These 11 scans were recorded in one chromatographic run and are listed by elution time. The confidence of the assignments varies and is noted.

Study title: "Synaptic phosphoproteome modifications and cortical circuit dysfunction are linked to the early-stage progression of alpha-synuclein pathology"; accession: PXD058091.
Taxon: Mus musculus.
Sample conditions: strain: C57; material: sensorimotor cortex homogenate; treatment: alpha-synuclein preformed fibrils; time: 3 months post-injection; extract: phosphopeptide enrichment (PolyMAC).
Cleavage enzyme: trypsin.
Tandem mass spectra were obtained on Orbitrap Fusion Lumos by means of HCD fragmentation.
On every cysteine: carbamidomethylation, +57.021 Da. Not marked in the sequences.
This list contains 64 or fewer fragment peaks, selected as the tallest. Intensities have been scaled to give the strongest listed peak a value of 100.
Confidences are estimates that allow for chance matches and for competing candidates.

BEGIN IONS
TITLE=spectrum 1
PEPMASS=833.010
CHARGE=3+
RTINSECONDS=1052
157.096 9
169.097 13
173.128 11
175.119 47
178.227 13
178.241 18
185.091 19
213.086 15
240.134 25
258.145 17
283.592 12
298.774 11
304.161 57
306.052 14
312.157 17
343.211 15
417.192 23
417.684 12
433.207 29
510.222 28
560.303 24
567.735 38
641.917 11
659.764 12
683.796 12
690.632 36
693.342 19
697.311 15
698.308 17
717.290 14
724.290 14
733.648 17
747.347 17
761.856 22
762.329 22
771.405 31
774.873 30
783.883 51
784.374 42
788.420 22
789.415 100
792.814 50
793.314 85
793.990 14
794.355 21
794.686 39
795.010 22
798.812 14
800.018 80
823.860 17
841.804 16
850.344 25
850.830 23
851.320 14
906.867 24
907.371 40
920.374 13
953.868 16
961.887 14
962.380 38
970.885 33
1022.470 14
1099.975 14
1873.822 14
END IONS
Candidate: LSEKQLDHES(ph)DDADREDEER at M+1 (almost certain)
Formula: C95H151N30O47P
Monoisotopic mass: 2495.0085 Da
Bond coverage: 7 of 19
Observed mass: 2496.008 Da (M+1 peak)
Annotation: 793.31 -> y13-H3PO4++ isotope | 800.02 -> parent-H3PO4+++ | 304.16 -> y2+ | 792.81 -> y13-H3PO4++ | 175.12 -> y1+ | 907.37 -> y15-H3PO4++ isotope | 567.74 -> y9++ | 970.89 -> y16-H3PO4++ | 433.21 -> y3+ | 510.22 -> y8++ | 906.87 -> y15-H3PO4++ | 417.19 -> y6++ | 312.16 -> b3-H2O+ | 841.80 -> y13++ | 724.29 -> y12-H3PO4++ | 659.76 -> y11-H3PO4++ | 173.13 -> a2+

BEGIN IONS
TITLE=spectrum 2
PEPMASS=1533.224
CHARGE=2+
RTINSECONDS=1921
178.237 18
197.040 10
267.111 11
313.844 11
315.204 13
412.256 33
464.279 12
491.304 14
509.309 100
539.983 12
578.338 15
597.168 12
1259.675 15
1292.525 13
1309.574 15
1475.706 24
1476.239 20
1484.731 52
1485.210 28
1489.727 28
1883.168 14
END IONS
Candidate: EHANIDAQSGSQAPNPSTTISPGKS(ph)PPPAK at M+1 (about even); or EHANIDAQSGSQAPNPSTTIS(ph)PGKSPPPAK at M+1 (less likely)
Localization is not certain.
Observed mass: 3064.433 Da (M+1 peak)
Annotation (first sequence): 509.31 -> y5+ | 412.26 -> y4+ | 1309.57 -> b13+ | 315.20 -> y3+ | 267.11 -> b2+

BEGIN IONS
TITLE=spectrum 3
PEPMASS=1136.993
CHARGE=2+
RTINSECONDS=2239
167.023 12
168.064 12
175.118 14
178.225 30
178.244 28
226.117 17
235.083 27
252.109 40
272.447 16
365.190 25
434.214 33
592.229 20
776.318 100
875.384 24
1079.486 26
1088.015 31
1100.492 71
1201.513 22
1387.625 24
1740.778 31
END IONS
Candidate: NHLS(ph)PQEGGATPQVPSPCCR at M+1 (highly likely); or NHLSPQEGGAT(ph)PQVPSPCCR at M+1 (less likely)
Localization is not certain.
Formula: C89H143N30O34PS2
Monoisotopic mass: 2270.9562 Da
Bond coverage: 8 of 19
Observed mass: 2271.971 Da (M+1 peak)
Annotation (first sequence): 776.32 -> y6+ | 1100.49 -> y9+ | 252.11 -> b2+ | 434.21 -> b4-H3PO4+ | 1740.78 -> y16+ | 235.08 -> b2-NH3+ | 365.19 -> b3+ | 875.38 -> y7+ | 592.23 -> y4+ | 226.12 -> int(PQ) | 175.12 -> y1+

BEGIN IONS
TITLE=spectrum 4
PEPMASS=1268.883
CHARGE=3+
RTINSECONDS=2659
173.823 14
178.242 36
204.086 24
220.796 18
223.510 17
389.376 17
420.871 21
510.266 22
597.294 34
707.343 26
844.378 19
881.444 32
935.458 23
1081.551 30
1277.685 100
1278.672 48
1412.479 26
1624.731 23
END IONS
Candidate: ETTQPETCDGHGCETVS(ph)PSNSATPVSLGVQSPEHK at M+1 (less likely); or ETTQPETCDGHGCETVSPSNSAT(ph)PVSLGVQSPEHK at M+1 (less likely); or ETTQPETCDGHGCETVSPSNS(ph)ATPVSLGVQSPEHK at M+1 (less likely); or ETTQPETCDGHGCETVSPS(ph)NSATPVSLGVQSPEHK at M+1 (less likely)
Localization is not certain.
Observed mass: 3803.627 Da (M+1 peak)
Annotation (first sequence): 1277.69 -> y12+ | 597.29 -> y5+ | 881.44 -> y8+ | 1081.55 -> y10+ | 707.34 -> y6-H2O+ | 510.27 -> y4+

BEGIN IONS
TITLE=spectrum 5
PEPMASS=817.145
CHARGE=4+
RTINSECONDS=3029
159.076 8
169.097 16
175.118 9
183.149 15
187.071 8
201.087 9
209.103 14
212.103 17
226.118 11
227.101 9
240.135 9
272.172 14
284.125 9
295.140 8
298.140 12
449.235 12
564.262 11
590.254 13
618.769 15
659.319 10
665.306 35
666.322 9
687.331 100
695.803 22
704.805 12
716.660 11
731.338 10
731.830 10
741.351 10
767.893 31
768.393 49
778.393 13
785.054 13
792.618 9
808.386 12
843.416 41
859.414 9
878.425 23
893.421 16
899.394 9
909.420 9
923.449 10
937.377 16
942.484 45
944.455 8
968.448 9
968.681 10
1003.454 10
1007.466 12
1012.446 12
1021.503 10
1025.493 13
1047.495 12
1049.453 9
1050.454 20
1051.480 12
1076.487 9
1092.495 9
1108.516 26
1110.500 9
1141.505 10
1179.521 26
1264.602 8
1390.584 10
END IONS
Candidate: ETTKVGT(ph)PTDIHSEKELPITNDITDSSQK at M+1 (about even); or ET(ph)TKVGTPTDIHSEKELPITNDITDSSQK at M+1 (less likely); or ETT(ph)KVGTPTDIHSEKELPITNDITDSSQK at M+1 (less likely); or ETTKVGTPT(ph)DIHSEKELPITNDITDSSQK at M+1 (less likely)
Localization is not certain.
Observed mass: 3264.551 Da (M+1 peak)
Annotation (first sequence): 665.31 -> y6+ | 1108.52 -> y10+ | 893.42 -> y8+ | 778.39 -> y7+ | 1007.47 -> y9+ | 449.24 -> y4+ | 564.26 -> y5+ | 1021.50 -> y18++ | 968.45 -> b26+++ | 944.46 -> y17-NH3++

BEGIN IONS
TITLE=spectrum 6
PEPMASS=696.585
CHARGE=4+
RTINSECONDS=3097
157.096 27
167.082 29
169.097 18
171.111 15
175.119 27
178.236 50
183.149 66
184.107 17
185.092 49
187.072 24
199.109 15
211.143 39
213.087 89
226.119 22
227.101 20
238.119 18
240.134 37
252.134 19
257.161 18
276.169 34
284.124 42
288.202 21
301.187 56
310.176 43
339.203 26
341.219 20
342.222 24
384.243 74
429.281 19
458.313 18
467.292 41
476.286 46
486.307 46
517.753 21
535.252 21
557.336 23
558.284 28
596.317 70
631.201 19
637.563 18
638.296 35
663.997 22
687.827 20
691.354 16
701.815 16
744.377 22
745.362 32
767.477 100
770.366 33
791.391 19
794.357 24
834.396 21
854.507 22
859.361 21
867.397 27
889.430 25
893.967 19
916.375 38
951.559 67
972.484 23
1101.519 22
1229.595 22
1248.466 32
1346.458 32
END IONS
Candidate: KFPIPGHS(ph)GDLGDGEEDPSPIQKPGK at M+1 (highly likely)
Formula: C119H185N32O43P
Monoisotopic mass: 2781.3011 Da
Bond coverage: 11 of 25
Observed mass: 2782.311 Da (M+1 peak)
Annotation: 767.48 -> y7+ | 384.24 -> y7++ | 951.56 -> y9+ | 301.19 -> y3+ | 486.31 -> b4+ | 476.29 -> y9++ | 916.38 -> b17++ | 276.17 -> b2+ | 745.36 -> b15-H3PO4++ | 867.40 -> b17-H3PO4++ | 339.20 -> int(PIQ) | 794.36 -> b15++ | 557.34 -> y5+ | 854.51 -> y8+ | 1229.60 -> b11+ | 429.28 -> y4+ | 458.31 -> a4+ | 691.35 -> y13++

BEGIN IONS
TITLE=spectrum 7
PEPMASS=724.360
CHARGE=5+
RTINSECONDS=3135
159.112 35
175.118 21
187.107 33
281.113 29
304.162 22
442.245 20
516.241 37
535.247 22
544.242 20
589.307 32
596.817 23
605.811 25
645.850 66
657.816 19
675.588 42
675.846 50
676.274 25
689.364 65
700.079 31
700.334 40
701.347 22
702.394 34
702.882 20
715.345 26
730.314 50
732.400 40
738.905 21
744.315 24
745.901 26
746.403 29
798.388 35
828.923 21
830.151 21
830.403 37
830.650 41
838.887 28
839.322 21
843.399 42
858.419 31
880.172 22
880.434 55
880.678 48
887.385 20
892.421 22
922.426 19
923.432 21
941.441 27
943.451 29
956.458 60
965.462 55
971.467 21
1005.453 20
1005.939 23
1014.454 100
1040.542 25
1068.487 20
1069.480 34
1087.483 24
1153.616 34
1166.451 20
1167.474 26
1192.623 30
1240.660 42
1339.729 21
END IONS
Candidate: VSIQSRPGSSQLVHIPEETQENISTS(ph)PKSSSAR at M+1 (more likely than not); or VSIQSRPGSSQLVHIPEETQENIS(ph)TSPKSSSAR at M+1 (less likely); or VSIQSRPGSSQLVHIPEETQENIST(ph)SPKSSSAR at M+1 (less likely)
Localization is not certain.
Observed mass: 3616.764 Da (M+1 peak)
Annotation (first sequence): 1014.45 -> y18++ | 965.46 -> y18-H3PO4++ | 1240.66 -> b12+ | 732.40 -> y7+ | 159.11 -> a2+ | 1069.48 -> y10-H2O+ | 187.11 -> b2+ | 1087.48 -> y10+ | 1005.94 -> y18-NH3++ | 535.25 -> y10-H2O++ | 1339.73 -> b13+ | 175.12 -> y1+ | 738.91 -> b14++ | 1005.45 -> y18-H2O++ | 544.24 -> y10++ | 657.82 -> y12++

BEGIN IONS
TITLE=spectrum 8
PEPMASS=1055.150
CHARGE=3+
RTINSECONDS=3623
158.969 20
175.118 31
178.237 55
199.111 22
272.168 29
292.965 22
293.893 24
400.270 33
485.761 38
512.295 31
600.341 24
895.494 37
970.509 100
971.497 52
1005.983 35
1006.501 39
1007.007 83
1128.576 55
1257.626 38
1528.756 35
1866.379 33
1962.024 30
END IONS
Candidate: SKDPGS(ph)PQLNQEAMADGVEGTPWSAEKPR at M+1 (more likely than not); or S(ph)KDPGSPQLNQEAMADGVEGTPWSAEKPR at M+1 (less likely)
Localization is not certain.
Observed mass: 3162.428 Da (M+1 peak)
Annotation (first sequence): 970.51 -> y8+ | 1128.58 -> y10+ | 1006.50 -> b10-H3PO4+ | 1257.63 -> y11+ | 485.76 -> y8++ | 1528.76 -> y14+ | 400.27 -> y3+ | 175.12 -> y1+ | 272.17 -> y2+ | 600.34 -> y5+ | 199.11 -> b2-NH3+

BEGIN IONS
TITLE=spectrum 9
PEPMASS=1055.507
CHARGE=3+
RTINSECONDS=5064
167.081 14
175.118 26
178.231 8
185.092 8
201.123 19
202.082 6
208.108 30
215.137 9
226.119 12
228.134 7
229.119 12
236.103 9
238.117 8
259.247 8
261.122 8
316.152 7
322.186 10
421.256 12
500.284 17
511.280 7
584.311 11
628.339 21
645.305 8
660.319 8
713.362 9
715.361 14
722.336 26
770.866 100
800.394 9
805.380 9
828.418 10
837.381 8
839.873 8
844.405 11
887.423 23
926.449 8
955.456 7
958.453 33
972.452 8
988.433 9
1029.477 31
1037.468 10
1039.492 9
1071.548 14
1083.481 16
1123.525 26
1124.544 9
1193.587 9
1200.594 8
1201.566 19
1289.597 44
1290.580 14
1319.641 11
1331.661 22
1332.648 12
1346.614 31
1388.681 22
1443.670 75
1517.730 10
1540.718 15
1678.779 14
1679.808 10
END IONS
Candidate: T(ph)MATAALAASPAPVSNLQ(deam)GPYLASGDQPLDR (less likely); or T(ph)MATAALAASPAPVSNLQGPYLASGDQPLDR at M+1 (less likely); or T(ph)MATAALAASPAPVSN(deam)LQGPYLASGDQPLDR (less likely); or TMAT(ph)AALAASPAPVSNLQGPYLASGDQPLDR at M+1 (less likely)
Observed mass: 3163.499 Da
Annotation (first sequence): 958.45 -> y9+ | 175.12 -> y1+ | 887.42 -> y8+ | 1331.66 -> y12+ | 1388.68 -> y13+ | 628.34 -> y5+ | 500.28 -> y4+ | 1071.55 -> y10+ | 1517.73 -> y14+ | 713.36 -> b8-H3PO4+ | 800.39 -> y7+

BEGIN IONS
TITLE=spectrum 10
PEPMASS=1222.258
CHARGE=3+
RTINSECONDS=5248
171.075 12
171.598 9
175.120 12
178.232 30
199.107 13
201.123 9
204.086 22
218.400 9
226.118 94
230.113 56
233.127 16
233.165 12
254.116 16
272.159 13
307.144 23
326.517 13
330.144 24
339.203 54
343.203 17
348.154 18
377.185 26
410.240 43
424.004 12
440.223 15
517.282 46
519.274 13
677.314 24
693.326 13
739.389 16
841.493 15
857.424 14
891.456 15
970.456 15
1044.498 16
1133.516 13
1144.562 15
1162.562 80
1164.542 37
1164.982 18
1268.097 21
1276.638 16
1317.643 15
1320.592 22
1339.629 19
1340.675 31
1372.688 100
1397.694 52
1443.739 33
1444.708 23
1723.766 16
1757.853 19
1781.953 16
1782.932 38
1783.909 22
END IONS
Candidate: S(ph)PSVSPDRGSTPTSPYSVPQIAPLPSSTLCPICK at M+1 (less likely); or SPSVSPDRGSTPTS(ph)PYSVPQIAPLPSSTLCPICK at M+1 (less likely); or SPSVSPDRGST(ph)PTSPYSVPQIAPLPSSTLCPICK at M+1 (less likely); or SPSVS(ph)PDRGSTPTSPYSVPQIAPLPSSTLCPICK at M+1 (less likely)
Localization is not certain.
Observed mass: 3663.752 Da (M+1 peak)
Annotation (first sequence): 1372.69 -> y12+ | 1162.56 -> y10+ | 339.20 -> int(PQI) | 517.28 -> y4+ | 410.24 -> int(PQIA) | 1443.74 -> y13+ | 330.14 -> int(SPY-H2O) | 677.31 -> y5+ | 307.14 -> y2+ | 348.15 -> int(SPY) | 254.12 -> b3-H3PO4+ | 1781.95 -> y16+ | 891.46 -> y7+ | 1144.56 -> y10-H2O+ | 440.22 -> b5-H3PO4+

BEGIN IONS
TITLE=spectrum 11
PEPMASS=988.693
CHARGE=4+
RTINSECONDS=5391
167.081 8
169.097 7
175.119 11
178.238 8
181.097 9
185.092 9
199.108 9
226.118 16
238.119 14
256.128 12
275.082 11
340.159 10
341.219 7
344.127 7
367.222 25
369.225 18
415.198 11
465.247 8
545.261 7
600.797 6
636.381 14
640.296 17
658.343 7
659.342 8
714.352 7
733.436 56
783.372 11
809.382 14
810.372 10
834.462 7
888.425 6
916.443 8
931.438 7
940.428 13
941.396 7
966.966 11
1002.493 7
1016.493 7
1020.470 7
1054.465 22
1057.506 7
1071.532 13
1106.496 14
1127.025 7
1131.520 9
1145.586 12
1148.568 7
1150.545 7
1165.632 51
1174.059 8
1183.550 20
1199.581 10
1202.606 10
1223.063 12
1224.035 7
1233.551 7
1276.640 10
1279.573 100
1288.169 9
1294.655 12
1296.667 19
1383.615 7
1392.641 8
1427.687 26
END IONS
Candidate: NCPS(ph)PMQTGAATDDSKTNLIVNYLPQNMTQEEFR at M+1 (less likely); or NCPSPMQTGAATDDSKTNLIVNY(ph)LPQNMTQEEFR at M+1 (less likely)
Localization is not certain.
Observed mass: 3950.743 Da (M+1 peak)
Annotation (first sequence): 1279.57 -> y10+ | 1054.47 -> y8+ | 640.30 -> y10++ | 226.12 -> y3++ | 809.38 -> y6+ | 940.43 -> y7+ | 275.08 -> b2+ | 175.12 -> y1+ | 340.16 -> int(PQN) | 1392.64 -> y11+ | 341.22 -> int(NLI)